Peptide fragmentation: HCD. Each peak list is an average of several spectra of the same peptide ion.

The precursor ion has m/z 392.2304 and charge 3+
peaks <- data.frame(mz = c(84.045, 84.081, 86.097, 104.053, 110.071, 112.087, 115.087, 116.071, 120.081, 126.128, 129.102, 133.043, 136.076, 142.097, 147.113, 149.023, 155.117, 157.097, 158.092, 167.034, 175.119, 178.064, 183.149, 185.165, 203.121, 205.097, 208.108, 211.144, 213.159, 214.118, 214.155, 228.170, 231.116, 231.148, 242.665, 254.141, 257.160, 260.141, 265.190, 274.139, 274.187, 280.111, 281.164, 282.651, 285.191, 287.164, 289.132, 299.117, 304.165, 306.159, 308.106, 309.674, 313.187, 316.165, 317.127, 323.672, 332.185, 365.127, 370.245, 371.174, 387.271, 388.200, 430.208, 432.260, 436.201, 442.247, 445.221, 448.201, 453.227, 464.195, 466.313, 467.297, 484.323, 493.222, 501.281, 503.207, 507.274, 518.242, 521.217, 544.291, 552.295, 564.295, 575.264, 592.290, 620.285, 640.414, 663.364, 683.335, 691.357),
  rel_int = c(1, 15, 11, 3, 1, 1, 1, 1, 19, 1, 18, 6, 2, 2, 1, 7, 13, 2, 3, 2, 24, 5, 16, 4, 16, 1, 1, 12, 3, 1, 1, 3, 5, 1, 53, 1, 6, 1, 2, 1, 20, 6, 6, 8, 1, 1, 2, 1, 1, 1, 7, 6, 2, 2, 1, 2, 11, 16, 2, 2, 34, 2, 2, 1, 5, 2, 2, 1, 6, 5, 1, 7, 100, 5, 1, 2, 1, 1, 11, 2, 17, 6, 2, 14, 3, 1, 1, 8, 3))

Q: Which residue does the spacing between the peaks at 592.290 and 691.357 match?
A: Gap 99.067: valine (V), residue mass 99.068.

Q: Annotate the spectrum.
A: 175.119 = y1, 274.187 = y2, 387.271 = y3, 484.323 = y4, 242.665 = y4++, 640.414 = y6, 228.170 = b2, 388.200 = b3, 592.290 = b5, 691.357 = b6, 158.092 = y1-NH3, 257.160 = y2-NH3, 370.245 = y3-NH3, 466.313 = y4-H2O, 467.297 = y4-NH3, 211.144 = b2-NH3, 371.174 = b3-NH3, 518.242 = b4-NH3, 575.264 = b5-NH3, 442.247 = b8-H2O++, 564.295 = a5, 663.364 = a6, 129.102 = int GV-CO, 157.097 = int GV, 185.165 = int LV-CO, 205.097 = int FG, 213.159 = int LV, 280.111 = int C[+57.0215]F-CO, 289.132 = int KC[+57.0215], 304.165 = int FGV, 308.106 = int C[+57.0215]F, 365.127 = int C[+57.0215]FG, 436.201 = int KC[+57.0215]F, 464.195 = int C[+57.0215]FGV, 493.222 = int KC[+57.0215]FG, 84.081 = immonium K-NH3, 86.097 = immonium L/I, 112.087 = immonium R-NH3, 120.081 = immonium F, 133.043 = immonium C(cam)

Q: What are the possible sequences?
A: VKC[+57.0215]FGVPLVR (firm, 98%)

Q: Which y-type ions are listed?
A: y1, y2, y3, y4 and y6.

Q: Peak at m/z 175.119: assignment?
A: The annotation at m/z 175.119 is y1, which stands for the last residue (R), charge 1+.

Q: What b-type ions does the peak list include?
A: b2, b3, b5 and b6.